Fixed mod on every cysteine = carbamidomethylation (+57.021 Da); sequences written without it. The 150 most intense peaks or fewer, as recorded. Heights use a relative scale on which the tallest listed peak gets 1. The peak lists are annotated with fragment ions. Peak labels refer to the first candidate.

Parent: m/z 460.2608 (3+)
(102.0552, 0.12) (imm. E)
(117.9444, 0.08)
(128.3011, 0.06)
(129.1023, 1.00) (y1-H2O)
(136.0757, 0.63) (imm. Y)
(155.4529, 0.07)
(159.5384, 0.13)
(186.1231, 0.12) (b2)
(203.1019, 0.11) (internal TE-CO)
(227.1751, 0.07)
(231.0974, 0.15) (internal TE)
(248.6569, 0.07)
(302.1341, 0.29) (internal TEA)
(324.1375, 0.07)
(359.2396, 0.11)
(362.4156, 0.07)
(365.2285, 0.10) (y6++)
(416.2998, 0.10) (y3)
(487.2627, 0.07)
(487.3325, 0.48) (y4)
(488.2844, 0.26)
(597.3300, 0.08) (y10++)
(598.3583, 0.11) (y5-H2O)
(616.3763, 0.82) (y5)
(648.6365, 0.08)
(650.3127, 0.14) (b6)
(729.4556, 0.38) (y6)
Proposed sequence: GKTEAYLEAIRK
Confidence: good, 90%
Modified residues: none; Molecular formula: C61H103N17O19; Calculated monoisotopic mass: 1377.7616 Da; Explained intensity: 80%; From protein: Secretogranin-3 (SCG3, Q8WXD2); Species: Homo sapiens; Neutral mass: 1377.761 Da; Residues the ladder does not order: G1-K2, T3-Y6, I10-K12

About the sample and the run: Sample from Homo sapiens. Recorded for this sample: material: cerebrospinal fluid. Cleavage enzyme: trypsin. Spectrometer: Q Exactive. Fragment peaks have been charge-reduced to 1+ wherever their charge could be determined.